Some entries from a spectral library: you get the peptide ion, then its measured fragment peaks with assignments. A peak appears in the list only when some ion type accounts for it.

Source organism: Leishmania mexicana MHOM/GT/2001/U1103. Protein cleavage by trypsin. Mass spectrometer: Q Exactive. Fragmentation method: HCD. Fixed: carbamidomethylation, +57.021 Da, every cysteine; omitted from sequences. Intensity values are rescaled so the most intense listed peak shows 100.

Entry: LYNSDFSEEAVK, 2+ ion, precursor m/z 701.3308
* picco 246.182: 11 y2
* picco 249.160: 100 a2
* picco 277.153: 21 b2
* picco 317.108: 6 internal NSD
* picco 317.218: 21 y3
* picco 346.125: 14 internal SEE
* picco 417.161: 13 internal SEEA
* picco 446.264: 23 y4
* picco 575.310: 28 y5
* picco 662.335: 25 y6
* picco 809.405: 30 y7
* picco 924.431: 13 y8
* picco 1011.457: 22 y9
* picco 1108.483: 8 y10-NH3
* picco 1125.507: 35 y10
Confidence in the match: 0.99

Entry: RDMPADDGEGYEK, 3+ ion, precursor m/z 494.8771
* picco 187.071: 6 internal AD
* picco 193.097: 11 internal GY-CO
* picco 203.066: 1 internal DD-CO
* picco 221.092: 4 internal GY
* picco 231.061: 4 internal DD
* picco 244.092: 4 internal GEG
* picco 255.108: 5 b2-NH3
* picco 258.145: 16 y2-H2O
* picco 272.135: 49 b2
* picco 276.155: 12 y2
* picco 284.123: 10 internal PAD
* picco 288.082: 1 internal DDG
* picco 350.135: 1 internal EGY
* picco 375.181: 25 a3
* picco 403.175: 100 b3
* picco 439.217: 5 y3
* picco 500.228: 1 b4
* picco 543.270: 21 a5
* picco 571.265: 19 b5
* picco 607.270: 3 y5-H2O
* picco 625.278: 3 y5
* picco 682.303: 15 y6
* picco 686.292: 17 b6
* picco 797.330: 6 y7
* picco 801.323: 5 b7
* picco 858.339: 5 b8
* picco 894.349: 4 y8-H2O
* picco 912.360: 8 y8
Confidence in the match: 0.99

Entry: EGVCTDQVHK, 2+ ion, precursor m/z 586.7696
* picco 187.071: 64 b2
* picco 237.135: 18 internal VH
* picco 244.094: 6 internal DQ
* picco 258.144: 5 a3
* picco 260.106: 5 internal VC
* picco 262.086: 7 internal CT
* picco 266.161: 56 y2-H2O
* picco 268.129: 10 b3-H2O
* picco 284.172: 100 y2
* picco 286.141: 5 b3
* picco 345.139: 11 internal TDQ
* picco 377.112: 7 internal CTD
* picco 383.239: 22 y3
* picco 435.204: 16 y7-H2O(2+)
* picco 444.208: 22 y7(2+)
* picco 494.273: 11 y4-NH3
* picco 505.172: 18 internal CTDQ
* picco 511.299: 11 y4
* picco 609.300: 7 y5-NH3
* picco 626.324: 45 y5
* picco 709.365: 8 y6-H2O
* picco 727.373: 67 y6
* picco 870.383: 11 y7-NH3
* picco 887.403: 73 y7
* picco 986.464: 7 y8
Confidence in the match: 0.99

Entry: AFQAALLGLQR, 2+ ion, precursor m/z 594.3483
* picco 185.129: 5 internal AL
* picco 191.118: 50 a2
* picco 200.103: 11 internal QA
* picco 219.113: 18 b2
* picco 242.150: 5 internal LQ
* picco 256.166: 6 internal AAL
* picco 271.141: 8 internal QAA
* picco 276.134: 13 internal FQ
* picco 284.197: 5 internal LLG
* picco 286.151: 16 y2-NH3
* picco 303.177: 9 y2
* picco 347.172: 22 b3
* picco 401.184: 2 b4-NH3
* picco 416.261: 7 y3
* picco 418.209: 11 b4
* picco 456.255: 9 y4-NH3
* picco 473.282: 71 y4
* picco 489.244: 6 b5
* picco 569.341: 5 y5-NH3
* picco 586.367: 58 y5
* picco 699.451: 48 y6
* picco 770.489: 70 y7
* picco 841.524: 100 y8
* picco 952.555: 16 y9-NH3
* picco 969.583: 30 y9
Confidence in the match: 0.99